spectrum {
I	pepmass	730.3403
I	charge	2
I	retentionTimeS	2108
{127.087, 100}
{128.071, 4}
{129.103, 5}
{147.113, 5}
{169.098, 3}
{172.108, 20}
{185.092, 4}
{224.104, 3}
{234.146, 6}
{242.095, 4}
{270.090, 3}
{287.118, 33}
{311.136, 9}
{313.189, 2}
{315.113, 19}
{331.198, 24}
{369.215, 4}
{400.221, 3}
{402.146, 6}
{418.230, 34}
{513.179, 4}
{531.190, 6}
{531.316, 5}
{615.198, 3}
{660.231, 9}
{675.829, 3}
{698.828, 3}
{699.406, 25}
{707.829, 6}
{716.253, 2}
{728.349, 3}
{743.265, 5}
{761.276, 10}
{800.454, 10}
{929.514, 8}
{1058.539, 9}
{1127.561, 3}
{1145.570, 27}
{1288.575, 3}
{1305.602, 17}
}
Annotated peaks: 127.087 [a1]; 418.230 [y4]; 287.118 [a2]; 1145.570 [y11]; 699.406 [y7]; 331.198 [y3]; 315.113 [b2]; 1305.602 [y12]; 800.454 [y8]; 761.276 [b6]; 660.231 [b5]; 1058.539 [y10]; 234.146 [y2]; 402.146 [b3]; 531.190 [b4]; 147.113 [y1]; 129.103 [y1-H2O]; 743.265 [b6-H2O]; 531.316 [y5]; 513.179 [b4-H2O]; 369.215 [PAIS internal]; 185.092 [SP internal]; 400.221 [y4-H2O]; 1127.561 [y11-H2O]; 169.098 [PA internal]; 1288.575 [y12-NH3]; 313.189 [y3-H2O]
Leading candidate: [+57.0215]-PC[+57.0215]SEETPAISPSK - 70%
Neutral mass: 1458.666 Da

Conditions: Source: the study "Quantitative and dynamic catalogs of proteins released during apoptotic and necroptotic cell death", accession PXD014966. Sampled organism(s): Homo sapiens. Conditions of this sample: time: 7 h; method: label-free. Protease: trypsin. Which fragmentation method? HCD.